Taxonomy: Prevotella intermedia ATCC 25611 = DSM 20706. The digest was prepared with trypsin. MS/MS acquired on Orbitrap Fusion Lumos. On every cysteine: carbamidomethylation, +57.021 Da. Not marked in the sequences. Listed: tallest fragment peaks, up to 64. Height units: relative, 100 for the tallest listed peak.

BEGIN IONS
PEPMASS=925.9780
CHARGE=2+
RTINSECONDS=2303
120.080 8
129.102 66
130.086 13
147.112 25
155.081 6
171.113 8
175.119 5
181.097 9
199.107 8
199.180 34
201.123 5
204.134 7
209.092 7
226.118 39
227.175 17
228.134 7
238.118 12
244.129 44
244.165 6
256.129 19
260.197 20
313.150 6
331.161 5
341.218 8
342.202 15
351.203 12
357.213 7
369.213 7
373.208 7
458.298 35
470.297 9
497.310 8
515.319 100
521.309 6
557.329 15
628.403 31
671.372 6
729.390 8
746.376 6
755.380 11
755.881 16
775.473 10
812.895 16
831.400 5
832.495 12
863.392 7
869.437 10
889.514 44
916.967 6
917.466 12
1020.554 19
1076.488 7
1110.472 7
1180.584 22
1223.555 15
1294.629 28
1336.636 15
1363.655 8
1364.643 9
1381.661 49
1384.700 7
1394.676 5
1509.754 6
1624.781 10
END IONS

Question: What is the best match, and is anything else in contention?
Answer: LLDKSNCMGGFIGPTIK - 99%

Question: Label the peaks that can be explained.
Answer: y1 = 147.112, y2 = 260.197, y4 = 458.298, y5 = 515.319, y6 = 628.403, y7 = 775.473, y8 = 832.495, y9 = 889.514, y10 = 1020.554, y11 = 1180.584, y12 = 1294.629, y13 = 1381.661, y14 = 1509.754, y14²⁺ = 755.380, y15 = 1624.781, y15²⁺ = 812.895, y16²⁺ = 869.437, b2 = 227.175, b3 = 342.202, b4 = 470.297, b5 = 557.329, b6 = 671.372, b7 = 831.400, b10 = 1076.488, b11 = 1223.555, b12 = 1336.636, y1-H2O = 129.102, y1-NH3 = 130.086, y5-H2O = 497.310, y13-H2O = 1363.655, y13-NH3 = 1364.643, y14-H2O²⁺ = 746.376, a2 = 199.180, precursor-H2O²⁺ = 916.967, precursor-NH3²⁺ = 917.466, internal GP = 155.081, internal IG = 171.113, internal PT-H2O = 181.097, internal PT = 199.107, internal GPT-H2O = 238.118, internal DK = 244.129, internal GPT = 256.129, internal DKS-H2O = 313.150, internal DKS = 331.161, internal LDK = 357.213, internal IGPT = 369.213, immonium F = 120.080, y14²⁺ iso1 = 755.881

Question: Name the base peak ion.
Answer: The signal at m/z 515.319 is annotated y5: the last 5 residues (GPTIK), charge 1+.